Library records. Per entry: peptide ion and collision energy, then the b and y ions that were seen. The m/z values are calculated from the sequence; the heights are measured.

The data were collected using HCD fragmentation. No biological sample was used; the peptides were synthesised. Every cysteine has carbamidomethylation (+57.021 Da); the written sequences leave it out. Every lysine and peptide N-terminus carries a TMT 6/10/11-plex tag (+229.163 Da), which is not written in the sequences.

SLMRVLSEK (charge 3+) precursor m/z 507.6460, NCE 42
317.202	29	b_1
359.218	42	b_4++
376.276	72	y_1
408.752	4	b_5++
430.286	73	b_2
465.294	5	b_6++
480.806	4	y_6++
505.318	34	y_2
508.810	4	b_7++
546.326	5	y_7++
561.327	32	b_3
573.331	14	b_8++
592.350	100	y_3
602.868	8	y_8++
705.434	40	y_4
717.428	2	b_4
804.503	22	y_5
929.580	2	b_6
1145.655	2	b_8

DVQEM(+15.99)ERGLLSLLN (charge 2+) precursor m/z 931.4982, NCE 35
133.061	18	y_1
246.145	29	y_2
345.197	100	b_1
444.266	41	b_2
567.277	6	b_7++
572.324	29	b_3
652.329	12	b_9++
701.367	35	b_4
708.871	12	b_10++
752.387	41	b_11++
808.929	47	b_12++
865.471	41	b_13++
885.552	12	y_8
1014.594	6	y_9

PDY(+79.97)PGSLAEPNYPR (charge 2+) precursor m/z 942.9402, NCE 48
175.119	26	y_1
272.172	34	y_2
435.235	8	y_3
442.250	100	b_2
549.278	3	y_4
646.331	51	y_5
685.280	19	b_3
775.373	3	y_6
782.332	2	b_4
839.354	4	b_5
846.410	8	y_7
926.386	2	b_6
959.495	5	y_8
1039.470	3	b_7
1103.548	2	y_10
1110.507	3	b_8
1200.601	6	y_11

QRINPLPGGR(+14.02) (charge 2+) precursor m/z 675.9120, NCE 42
189.135	100	y_1
246.156	5	y_2
358.229	11	b_1
400.230	13	y_4
419.758	16	b_5++
476.301	6	b_6++
497.301	10	y_9++
514.330	7	b_2
610.367	22	y_6
741.457	6	b_4
837.494	11	y_8
951.594	8	b_6

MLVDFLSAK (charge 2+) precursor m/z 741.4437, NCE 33
361.211	88	b_1
376.276	47	y_1
447.313	34	y_2
474.295	78	b_2
534.345	64	y_3
573.363	47	b_3
647.429	27	y_4
688.390	100	b_4
794.497	68	y_5
835.459	21	b_5
909.524	33	y_6
948.543	18	b_6
1008.593	22	y_7
1035.575	7	b_7
1106.612	3	b_8
1121.677	18	y_8

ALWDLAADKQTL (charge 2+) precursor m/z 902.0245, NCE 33
301.207	68	b_1
361.208	1	y_3
414.291	79	b_2
600.371	30	b_3
715.398	100	b_4
718.466	76	y_4
721.924	27	b_9++
785.953	51	b_10++
828.482	25	b_5
833.493	17	y_5
836.477	37	b_11++
899.519	24	b_6
904.530	28	y_6
970.556	11	b_7
975.567	26	y_7
1085.583	37	b_8
1088.651	43	y_8
1203.678	19	y_9
1389.758	19	y_10
1502.842	9	y_11

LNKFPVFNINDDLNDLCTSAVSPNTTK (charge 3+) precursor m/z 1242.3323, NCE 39
343.254	18	b_1
376.276	47	y_1
395.237	2	y_5++
407.781	14	b_3++
457.297	12	b_2
477.323	34	y_2
481.315	38	b_4++
529.842	6	b_5++
578.371	29	y_3
579.376	44	b_6++
652.910	19	b_7++
692.414	14	y_4
709.932	53	b_8++
766.474	11	b_9++
789.467	100	y_5
814.555	38	b_3
823.495	7	b_10++
876.499	71	y_6
881.009	11	b_11++
938.522	23	b_12++
961.624	51	b_4
975.567	22	y_7
995.064	4	b_13++
1046.604	11	y_8
1052.086	3	b_14++
1058.676	5	b_5
1109.599	8	b_15++
1133.636	14	y_9
1157.745	15	b_6
1234.684	11	y_10
1304.813	9	b_7
1394.715	8	y_11
1418.856	12	b_8
1531.940	2	b_9
1622.826	2	y_13

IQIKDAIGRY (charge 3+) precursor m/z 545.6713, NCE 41
182.081	12	y_1
338.182	3	y_2
343.254	34	b_1
395.204	7	y_3
471.313	37	b_2
508.288	5	y_4
526.309	7	y_7++
528.845	100	b_5++
564.363	39	b_6++
579.325	70	y_5
582.851	4	y_8++
584.397	12	b_3
620.905	12	b_7++
646.880	17	y_9++
649.416	18	b_8++
694.352	11	y_6
1051.610	3	y_7
1164.694	3	y_8